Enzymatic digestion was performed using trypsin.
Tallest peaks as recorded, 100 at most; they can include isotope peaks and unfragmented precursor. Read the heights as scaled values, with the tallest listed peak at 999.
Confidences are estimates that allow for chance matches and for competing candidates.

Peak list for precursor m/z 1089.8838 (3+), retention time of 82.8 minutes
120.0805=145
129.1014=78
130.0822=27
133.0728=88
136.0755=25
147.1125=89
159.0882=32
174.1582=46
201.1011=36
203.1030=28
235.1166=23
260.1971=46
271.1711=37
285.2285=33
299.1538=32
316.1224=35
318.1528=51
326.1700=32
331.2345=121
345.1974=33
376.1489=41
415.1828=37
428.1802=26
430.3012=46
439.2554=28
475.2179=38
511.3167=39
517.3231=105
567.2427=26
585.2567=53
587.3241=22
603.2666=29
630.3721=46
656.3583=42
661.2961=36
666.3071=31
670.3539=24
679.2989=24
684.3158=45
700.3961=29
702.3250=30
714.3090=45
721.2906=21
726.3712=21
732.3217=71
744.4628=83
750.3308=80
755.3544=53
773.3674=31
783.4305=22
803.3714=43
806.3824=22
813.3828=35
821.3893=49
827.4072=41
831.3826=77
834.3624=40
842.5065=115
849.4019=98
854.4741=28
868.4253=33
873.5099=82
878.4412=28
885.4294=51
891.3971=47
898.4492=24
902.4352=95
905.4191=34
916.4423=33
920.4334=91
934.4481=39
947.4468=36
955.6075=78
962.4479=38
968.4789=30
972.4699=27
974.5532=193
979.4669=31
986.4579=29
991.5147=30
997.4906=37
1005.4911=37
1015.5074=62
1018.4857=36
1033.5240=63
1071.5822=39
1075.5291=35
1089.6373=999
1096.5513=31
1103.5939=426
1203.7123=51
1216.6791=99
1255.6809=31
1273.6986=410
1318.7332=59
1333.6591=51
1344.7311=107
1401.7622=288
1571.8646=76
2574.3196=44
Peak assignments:
120.0805	imm(F)
129.1014	y_1-H2O
147.1125	y_1
260.1971	y_2
331.2345	y_3
415.1828	int. VDEA
430.3012	y_4
679.2989	b_6
732.3217	b_7-H2O
744.4628	y_7
750.3308	b_7
831.3826	b_8-H2O
849.4019	b_8
873.5099	y_8
902.4352	b_9-H2O
920.4334	b_9
974.5532	y_9
1015.5074	b_10-H2O
1033.5240	b_10
1103.5939	y_10
1216.6791	y_11
1255.6809	y_12-H2O
1273.6986	y_12
1344.7311	y_13
1401.7622	y_14
1571.8646	y_16
Suggested sequence: FSTVDEAVALANDSEFGLGAGIETENISVALK
Match confidence: uncertain
Other possibilities: FSTVDEAVALANDSEFGLGAGIETENLSVALK [uncertain]
I/L variants: identical fragment masses.
Neutral mass: 3266.630 Da